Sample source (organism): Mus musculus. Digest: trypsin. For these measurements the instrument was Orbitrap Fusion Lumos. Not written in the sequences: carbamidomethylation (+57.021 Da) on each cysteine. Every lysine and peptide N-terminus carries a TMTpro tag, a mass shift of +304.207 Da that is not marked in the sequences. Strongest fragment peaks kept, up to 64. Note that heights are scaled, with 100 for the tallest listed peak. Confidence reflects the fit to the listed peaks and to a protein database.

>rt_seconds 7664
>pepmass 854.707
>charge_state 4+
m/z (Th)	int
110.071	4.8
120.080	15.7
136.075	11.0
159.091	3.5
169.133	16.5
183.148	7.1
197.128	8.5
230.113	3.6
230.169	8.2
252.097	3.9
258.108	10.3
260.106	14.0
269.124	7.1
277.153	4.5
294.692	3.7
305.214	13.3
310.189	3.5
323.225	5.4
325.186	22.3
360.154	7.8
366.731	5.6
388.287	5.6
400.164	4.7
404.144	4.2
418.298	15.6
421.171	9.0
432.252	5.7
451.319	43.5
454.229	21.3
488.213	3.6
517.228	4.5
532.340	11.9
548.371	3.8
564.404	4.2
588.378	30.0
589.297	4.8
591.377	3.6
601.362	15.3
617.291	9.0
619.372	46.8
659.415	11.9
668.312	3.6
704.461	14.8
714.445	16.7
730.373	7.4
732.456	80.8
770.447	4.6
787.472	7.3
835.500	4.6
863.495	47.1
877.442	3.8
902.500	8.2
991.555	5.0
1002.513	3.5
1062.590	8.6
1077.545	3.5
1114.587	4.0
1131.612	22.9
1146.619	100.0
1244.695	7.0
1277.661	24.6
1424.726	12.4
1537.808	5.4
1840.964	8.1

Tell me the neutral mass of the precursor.
Multiplying (m/z − 1.00728) by 4 gives a neutral mass of 3414.799 Da.

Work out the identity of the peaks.
451.319,y1+ +K
588.378,y2+ +H
294.692,y2++
659.415,y3+ +A
787.472,y4+ +Q
902.500,y5+ +D
1146.619,y7+ +PF
1277.661,y8+ +M
1424.726,y9+ +F
1537.808,y10+ +L
1077.545,y15++
418.298,b1+ +L
532.340,b2+ +N
619.372,b3+ +S
732.456,b4+ +I
863.495,b5+ +M
991.555,b6+ +Q
1062.590,b7+ +A
770.447,y4-NH3+
601.362,b3-H2O+
714.445,b4-H2O+
1131.612,b8-H2O+
1244.695,b9-H2O+
591.377,a3+
704.461,a4+
835.500,a5+
169.133,int PV-CO
197.128,int PV
230.113,int QE-CO
258.108,int QE
260.106,int MQ
277.153,int YL
325.186,int PVQ
360.154,int PFD
421.171,int QEY
454.229,int PVQE
488.213,int PFDQ
617.291,int PVQEY
730.373,int PVQEYL
110.071,Imm-H
120.080,Imm-F
136.075,Imm-Y
305.214,intact tag

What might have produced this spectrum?
LNSIMQASLPVQEYLFMPFDQAHK (secure, 99%)